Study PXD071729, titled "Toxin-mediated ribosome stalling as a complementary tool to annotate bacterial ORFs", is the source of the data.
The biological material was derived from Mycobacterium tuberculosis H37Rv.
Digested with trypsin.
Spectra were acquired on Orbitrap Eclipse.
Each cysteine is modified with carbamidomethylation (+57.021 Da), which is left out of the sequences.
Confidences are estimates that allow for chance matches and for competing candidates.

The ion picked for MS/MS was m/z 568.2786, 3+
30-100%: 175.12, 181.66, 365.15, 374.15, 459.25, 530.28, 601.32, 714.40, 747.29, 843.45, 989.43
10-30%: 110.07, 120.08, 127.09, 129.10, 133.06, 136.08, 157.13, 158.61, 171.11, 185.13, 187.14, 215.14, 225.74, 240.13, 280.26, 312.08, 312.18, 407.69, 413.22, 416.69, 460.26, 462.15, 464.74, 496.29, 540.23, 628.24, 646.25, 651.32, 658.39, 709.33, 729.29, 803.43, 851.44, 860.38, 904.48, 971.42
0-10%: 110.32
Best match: TPGDM[Oxidation]QTIELAAFHR
Probability: 98%
Error: -0.3 ppm | Intensity explained: 62% | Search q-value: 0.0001 | Source protein: Phthioceranic/hydroxyphthioceranic acid synthase (pks2, P9WQE9) | Residues: 1434-1448 | Precursor neutral mass: 1701.814 Da | Stretches of unproven order: T1-Q6
Interpreted peaks: 601.32 [y5], 843.45 [y7], 530.28 [y4], 714.40 [y6], 459.25 [y3], 175.12 [y1], 989.43 [b9], 747.29 [b7], 729.29 [b7-H2O], 628.24 [b6-H2O], 971.42 [b9-H2O], 157.13 [internal LA-CO], 215.14 [internal TI], 646.25 [b6], 187.14 [internal TI-CO], 185.13 [internal LA], 312.18 [y2], 860.38 [b8], 413.22 [y7-H2O++], 120.08 [imm F], 171.11 [a2], 110.07 [imm H]